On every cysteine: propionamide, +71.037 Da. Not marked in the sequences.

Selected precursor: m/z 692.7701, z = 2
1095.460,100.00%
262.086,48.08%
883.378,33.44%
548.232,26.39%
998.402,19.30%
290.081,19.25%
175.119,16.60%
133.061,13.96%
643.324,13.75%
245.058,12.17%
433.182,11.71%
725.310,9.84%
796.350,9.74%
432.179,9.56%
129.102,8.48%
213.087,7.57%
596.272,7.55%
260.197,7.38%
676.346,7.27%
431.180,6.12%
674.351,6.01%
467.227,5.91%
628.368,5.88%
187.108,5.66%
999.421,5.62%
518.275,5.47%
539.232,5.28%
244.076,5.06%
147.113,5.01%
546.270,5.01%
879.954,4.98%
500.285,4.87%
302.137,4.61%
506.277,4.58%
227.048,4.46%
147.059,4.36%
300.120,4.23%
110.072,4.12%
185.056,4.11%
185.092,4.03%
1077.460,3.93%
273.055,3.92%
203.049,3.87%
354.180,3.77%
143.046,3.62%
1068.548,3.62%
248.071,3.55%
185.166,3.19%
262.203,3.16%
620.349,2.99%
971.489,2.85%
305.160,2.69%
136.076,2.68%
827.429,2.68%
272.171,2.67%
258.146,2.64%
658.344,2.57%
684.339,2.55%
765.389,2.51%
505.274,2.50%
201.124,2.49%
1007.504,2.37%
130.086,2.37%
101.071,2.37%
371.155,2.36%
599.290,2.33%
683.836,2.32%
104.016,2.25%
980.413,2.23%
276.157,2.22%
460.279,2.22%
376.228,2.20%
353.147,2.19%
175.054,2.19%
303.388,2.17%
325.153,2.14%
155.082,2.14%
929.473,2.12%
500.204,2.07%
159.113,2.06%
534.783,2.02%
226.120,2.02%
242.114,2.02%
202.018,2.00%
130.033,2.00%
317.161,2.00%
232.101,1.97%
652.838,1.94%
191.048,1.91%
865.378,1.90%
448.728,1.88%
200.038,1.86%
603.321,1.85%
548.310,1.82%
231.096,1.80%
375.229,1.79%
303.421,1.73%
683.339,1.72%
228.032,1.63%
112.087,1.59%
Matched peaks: 175.119 y1 +R, 467.227 y3 +YE, 596.272 y4 +E, 725.310 y5 +E, 796.350 y6 +A, 883.378 y7 +S, 998.402 y8 +D, 1095.460 y9 +P, 548.232 y9^2, 290.081 b2 +DC, 865.378 y7-H2O, 433.182 y7-H2O^2, 1077.460 y9-H2O, 539.232 y9-H2O^2, 262.086 a2, 185.092 internal PD-CO, 213.087 internal PD, 300.120 internal PDS, 371.155 internal PDSA, 112.087 Imm-R-NH3, 136.076 Imm-Y
Candidate sequences: {"DCPDSAEEYER": 0.99}
PTMs: only the fixed ones; Chemical formula: C55H81N15O25S; Calculated monoisotopic mass: 1383.5249 Da; Intensity explained: 54%; Cleavages seen: 8 of 10; From protein: Cytoplasmic FMR1-interacting protein 1 (CYFIP1, Q7L576); Protein's organism: Homo sapiens; Order taken from the database: D1-C2, Y9-E10

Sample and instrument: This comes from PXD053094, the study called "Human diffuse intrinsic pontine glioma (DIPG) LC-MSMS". The sample was prepared from Homo sapiens. Sample details: material: anti-Flag immunoprecipitate from whole-cell lysate; extract: Flag affinity pull-down, SDS-PAGE gel bands. Peptides were generated by digestion with trypsin. Spectra from Q Exactive HF, fragmentation method HCD.